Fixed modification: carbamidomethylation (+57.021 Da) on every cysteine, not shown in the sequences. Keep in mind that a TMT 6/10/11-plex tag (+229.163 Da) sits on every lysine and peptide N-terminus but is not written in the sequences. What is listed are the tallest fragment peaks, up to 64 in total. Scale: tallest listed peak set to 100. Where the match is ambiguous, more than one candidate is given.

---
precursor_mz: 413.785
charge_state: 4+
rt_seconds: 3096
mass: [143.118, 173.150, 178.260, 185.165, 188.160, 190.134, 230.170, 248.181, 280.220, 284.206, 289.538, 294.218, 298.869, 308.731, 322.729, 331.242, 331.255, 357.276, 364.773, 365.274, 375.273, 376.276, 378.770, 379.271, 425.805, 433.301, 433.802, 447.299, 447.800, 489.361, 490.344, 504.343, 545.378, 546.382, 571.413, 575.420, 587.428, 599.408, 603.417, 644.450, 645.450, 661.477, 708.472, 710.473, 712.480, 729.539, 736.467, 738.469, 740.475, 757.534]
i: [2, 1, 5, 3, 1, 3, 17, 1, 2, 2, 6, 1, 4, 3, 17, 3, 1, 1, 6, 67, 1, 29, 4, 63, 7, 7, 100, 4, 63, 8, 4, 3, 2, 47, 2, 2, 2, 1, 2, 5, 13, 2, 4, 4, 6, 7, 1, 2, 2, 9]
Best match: KGLHLVGLK - almost certain
Elemental formula: C69[13C]12H141N16[15N]3O16; Measured neutral mass: 1651.111 Da; Residues whose order the peaks leave open: none
Peak identities: 230.170 is intact tag | 294.218 is b1²⁺ | 298.869 is b4³⁺ | 322.729 is b2²⁺ | 376.276 is y1 | 379.271 is b3²⁺ | 447.800 is b4²⁺ | 489.361 is y2 | 504.343 is b5²⁺ | 546.382 is y3 | 587.428 is b1 | 644.450 is b2 | 645.450 is y4 | 729.539 is a3 | 757.534 is b3

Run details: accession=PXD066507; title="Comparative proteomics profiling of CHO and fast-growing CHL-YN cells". Source species: Cricetulus griseus. Sample conditions: tmt channels: CHO-K1-IgG cells, CHL-YN-IgG cells, lung tissue (triplicates); fraction: 23. The protease used was trypsin. MS/MS on Orbitrap Fusion Lumos, fragmentation by HCD.